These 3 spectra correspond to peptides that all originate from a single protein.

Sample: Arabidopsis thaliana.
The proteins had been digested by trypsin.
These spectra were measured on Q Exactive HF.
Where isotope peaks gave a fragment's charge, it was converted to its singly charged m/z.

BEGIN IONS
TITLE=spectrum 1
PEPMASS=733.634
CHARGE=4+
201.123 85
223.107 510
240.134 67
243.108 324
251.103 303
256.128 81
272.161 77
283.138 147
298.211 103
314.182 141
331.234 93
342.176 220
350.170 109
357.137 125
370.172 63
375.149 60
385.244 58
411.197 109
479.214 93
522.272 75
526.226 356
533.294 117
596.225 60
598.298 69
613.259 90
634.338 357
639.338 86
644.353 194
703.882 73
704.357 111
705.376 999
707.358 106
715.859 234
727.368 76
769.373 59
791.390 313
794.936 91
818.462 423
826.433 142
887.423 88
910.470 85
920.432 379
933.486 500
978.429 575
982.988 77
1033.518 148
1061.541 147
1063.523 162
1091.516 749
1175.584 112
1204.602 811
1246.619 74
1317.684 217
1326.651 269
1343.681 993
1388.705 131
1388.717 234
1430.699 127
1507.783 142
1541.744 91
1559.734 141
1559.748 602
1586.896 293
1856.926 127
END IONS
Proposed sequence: SYVEKPNC[Carbamidomethyl]IILAISPANQDIATSDAIK - 98%
Interpreted peaks: int. IS at 201.123 | a2 at 223.107 | int. NQ at 243.108 | b2 at 251.103 | int. SPA at 256.128 | int. AIS at 272.161 | int. PAN at 283.138 | int. ILA at 298.211 | y3 at 331.234 | b3 at 350.170 | int. SPAN at 370.172 | int. ATSD at 375.149 | int. LAIS at 385.244 | int. PANQ at 411.197 | b4 at 479.214 | y10-18^2+ at 522.272 | int. PANQD at 526.226 | y5 at 533.294 | int. PNC[Carbamidomethyl]II at 598.298 | y6 at 634.338 | b6 at 704.357 | y7 at 705.376 | y14-17^2+ at 707.358 | y14^2+ at 715.859 | b14^2+ at 794.936 | y8 at 818.462 | y9 at 933.486 | b8 at 978.429 | y10 at 1061.541 | a9 at 1063.523 | b9 at 1091.516 | y11 at 1175.584 | b10 at 1204.602 | y12 at 1246.619 | b11 at 1317.684 | y13-17 at 1326.651 | y13 at 1343.681 | b12 at 1388.717 | y14 at 1430.699

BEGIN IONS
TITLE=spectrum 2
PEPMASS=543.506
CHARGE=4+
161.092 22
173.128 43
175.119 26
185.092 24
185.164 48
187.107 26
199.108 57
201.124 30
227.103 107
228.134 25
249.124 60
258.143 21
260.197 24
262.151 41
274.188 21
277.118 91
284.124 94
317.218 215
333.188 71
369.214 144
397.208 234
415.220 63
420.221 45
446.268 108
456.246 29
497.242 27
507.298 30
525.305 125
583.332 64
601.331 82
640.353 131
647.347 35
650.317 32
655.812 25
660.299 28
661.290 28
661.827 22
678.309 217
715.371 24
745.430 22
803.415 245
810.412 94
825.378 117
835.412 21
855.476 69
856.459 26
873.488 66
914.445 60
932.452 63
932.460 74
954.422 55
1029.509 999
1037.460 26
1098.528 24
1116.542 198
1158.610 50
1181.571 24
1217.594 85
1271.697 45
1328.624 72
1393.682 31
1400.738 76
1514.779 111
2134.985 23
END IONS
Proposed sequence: KEQEYFETSPEYGHLASR - 99%
Interpreted peaks: y1 at 175.119 | b3-17^2+ at 185.092 | int. PE-28 at 199.108 | int. PE at 227.103 | b4-18^2+ at 249.124 | b2 at 258.143 | y2 at 262.151 | int. FE at 277.118 | y3 at 333.188 | y4 at 446.268 | y5 at 583.332 | y6 at 640.353 | a5 at 650.317 | b5-18 at 660.299 | b5 at 678.309 | y7 at 803.415 | b6 at 825.378 | y8-18 at 914.445 | y8 at 932.460 | b7 at 954.422 | y9 at 1029.509 | b8-18 at 1037.460 | y10-18 at 1098.528 | y10 at 1116.542 | y11 at 1217.594 | y12-18 at 1328.624

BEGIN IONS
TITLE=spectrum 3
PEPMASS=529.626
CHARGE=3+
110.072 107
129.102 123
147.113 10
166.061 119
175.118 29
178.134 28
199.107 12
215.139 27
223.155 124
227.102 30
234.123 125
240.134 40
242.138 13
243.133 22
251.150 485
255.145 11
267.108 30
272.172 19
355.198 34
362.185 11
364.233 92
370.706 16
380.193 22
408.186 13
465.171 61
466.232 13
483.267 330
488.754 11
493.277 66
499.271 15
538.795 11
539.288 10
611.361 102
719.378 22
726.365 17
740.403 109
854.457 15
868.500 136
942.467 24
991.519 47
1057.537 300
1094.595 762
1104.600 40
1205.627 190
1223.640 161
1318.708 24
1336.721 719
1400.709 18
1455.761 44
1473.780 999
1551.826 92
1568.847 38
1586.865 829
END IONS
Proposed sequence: LHLEPEKEKPNPR - 99%
Interpreted peaks: imm(H) at 110.072 | y1 at 175.118 | int. EP-28 at 199.107 | int. LE-28 at 215.139 | a2 at 223.155 | int. EP at 227.102 | y4^2+ at 242.138 | int. LE at 243.133 | b2 at 251.150 | y2-17 at 255.145 | y2 at 272.172 | int. PEK at 355.198 | int. HLE-18 at 362.185 | b3 at 364.233 | y6^2+ at 370.706 | int. HLE at 380.193 | y4 at 483.267 | b8^2+ at 488.754 | b4 at 493.277 | y8^2+ at 499.271 | y9-18^2+ at 538.795 | y9-17^2+ at 539.288 | y5 at 611.361 | b6 at 719.378 | y6 at 740.403 | y7 at 868.500 | y9 at 1094.595 | b9 at 1104.600 | y10-18 at 1205.627 | y10 at 1223.640 | y11-18 at 1318.708 | y11 at 1336.721 | y12-18 at 1455.761 | y12 at 1473.780 | p at 1586.865

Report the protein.
Phragmoplastin DRP1C (DRP1C, Q8LF21).

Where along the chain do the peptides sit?
SYVEKPNCIILAISPANQDIATSDAIK (169-195), KEQEYFETSPEYGHLASR (261-278), LHLEPEKEKPNPR (496-508).

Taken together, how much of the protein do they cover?
9%, that is 58 of 614 residues.